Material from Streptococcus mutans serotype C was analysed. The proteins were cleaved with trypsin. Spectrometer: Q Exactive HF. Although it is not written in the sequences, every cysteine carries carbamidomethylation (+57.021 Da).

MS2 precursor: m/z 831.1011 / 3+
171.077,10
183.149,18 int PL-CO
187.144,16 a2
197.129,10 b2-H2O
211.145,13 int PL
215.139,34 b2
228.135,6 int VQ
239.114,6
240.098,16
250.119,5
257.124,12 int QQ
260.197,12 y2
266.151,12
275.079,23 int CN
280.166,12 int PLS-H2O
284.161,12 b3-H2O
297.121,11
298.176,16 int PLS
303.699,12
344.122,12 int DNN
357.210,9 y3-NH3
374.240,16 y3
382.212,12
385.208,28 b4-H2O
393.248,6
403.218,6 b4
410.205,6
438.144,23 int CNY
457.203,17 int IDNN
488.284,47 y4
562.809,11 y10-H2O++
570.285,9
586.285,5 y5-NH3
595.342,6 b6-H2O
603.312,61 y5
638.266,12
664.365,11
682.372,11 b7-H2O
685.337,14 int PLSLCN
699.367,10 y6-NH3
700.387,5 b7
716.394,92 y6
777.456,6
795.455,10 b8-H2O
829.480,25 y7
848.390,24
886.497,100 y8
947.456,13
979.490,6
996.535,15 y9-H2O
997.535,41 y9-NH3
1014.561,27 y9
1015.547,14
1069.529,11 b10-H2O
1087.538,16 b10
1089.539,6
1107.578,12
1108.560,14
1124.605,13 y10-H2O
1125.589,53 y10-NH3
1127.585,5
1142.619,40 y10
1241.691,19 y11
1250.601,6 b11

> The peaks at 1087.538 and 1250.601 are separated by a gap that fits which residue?
Difference 163.063, in line with tyrosine (Y) (residue mass 163.063).

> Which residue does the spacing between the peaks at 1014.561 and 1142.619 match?
The gap amounts to 128.058; the matching residue is glutamine (Q) at residue mass 128.059.

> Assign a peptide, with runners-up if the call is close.
1. LTSTPLSLCNYVQQGIIDNNIK (prob. 99%)

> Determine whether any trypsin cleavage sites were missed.
Count: 0.

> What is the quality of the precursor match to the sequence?
Calculated m/z: 831.1002; error: +1.1 ppm.

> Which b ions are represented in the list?
b2, b4, b7, b10 and b11.